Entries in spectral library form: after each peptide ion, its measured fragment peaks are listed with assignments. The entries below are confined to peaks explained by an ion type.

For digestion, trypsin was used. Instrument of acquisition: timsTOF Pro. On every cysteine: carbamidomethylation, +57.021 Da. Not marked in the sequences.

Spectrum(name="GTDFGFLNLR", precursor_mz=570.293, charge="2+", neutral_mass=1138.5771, peakList=[
    (235.1056,7.4,"DF-CO internal"),
    (256.0933,2.9,"b3-H2O+"),
    (261.1588,2.3,"FL internal"),
    (263.0994,2.5,"DF internal"),
    (274.1023,2.0,"b3+"),
    (288.1990,14.2,"y2+"),
    (385.2191,7.2,"y3-NH3+"),
    (402.2506,1.9,"y3+"),
    (515.3263,27.7,"y4+"),
    (607.2509,2.7,"b6-H2O+"),
    (662.3892,40.5,"y5+"),
    (702.3823,2.7,"y6-NH3+"),
    (719.4166,100.0,"y6+"),
    (866.4803,36.0,"y7+"),
    (981.5104,39.2,"y8+")
])
Probability: 0.99

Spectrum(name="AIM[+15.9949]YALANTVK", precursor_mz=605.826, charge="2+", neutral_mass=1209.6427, peakList=[
    (283.1097,12.4,"M[+15.9949]Y-CO internal"),
    (311.1019,10.7,"M[+15.9949]Y internal"),
    (332.1614,25.3,"b3+"),
    (382.1393,19.3,"M[+15.9949]YA internal"),
    (443.2615,7.8,"y4-H2O+"),
    (461.2695,6.2,"y4+"),
    (495.2242,6.6,"b4+"),
    (532.3079,36.4,"y5+"),
    (645.3915,70.9,"y6+"),
    (699.4003,14.4,"y7-NH3+"),
    (716.4258,100.0,"y7+"),
    (879.4916,71.9,"y8+"),
    (901.4792,7.4,"b9-CH4SO+"),
    (1026.5234,36.0,"y9+")
])
Probability: 0.99

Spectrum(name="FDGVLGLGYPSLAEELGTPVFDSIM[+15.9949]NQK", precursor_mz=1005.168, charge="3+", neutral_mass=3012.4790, peakList=[
    (391.1954,8.3,"a4+"),
    (419.1937,4.7,"b4+"),
    (504.2805,6.3,"a5+"),
    (532.2746,8.6,"b5+"),
    (589.2951,5.7,"b6+"),
    (627.2963,8.7,"PSLAEE internal"),
    (674.3864,5.9,"a7+"),
    (702.3798,17.2,"b7+"),
    (736.3625,6.9,"y6+"),
    (759.3994,10.9,"b8+"),
    (851.3910,9.6,"y7+"),
    (894.4670,5.3,"a9+"),
    (922.4670,22.8,"b9+"),
    (998.4598,20.9,"y8+"),
    (1130.5795,6.6,"y10-CH4SO+"),
    (1194.5785,100.0,"y10+"),
    (1219.6405,4.2,"b12+"),
    (1241.6069,4.3,"y23++"),
    (1295.6248,15.1,"y11+"),
    (1352.6533,6.9,"y12+"),
    (1419.7178,8.3,"b14+"),
    (1548.7526,11.6,"b15+"),
    (1718.8638,8.0,"b17+"),
    (1819.9148,6.2,"b18+"),
    (2074.0127,11.9,"y19-H2O+"),
    (2092.0342,11.0,"y19+"),
    (2294.0881,13.5,"y21-H2O+"),
    (2464.1980,12.3,"y23-H2O+"),
    (2482.2024,3.9,"y23+")
])
Probability: 0.99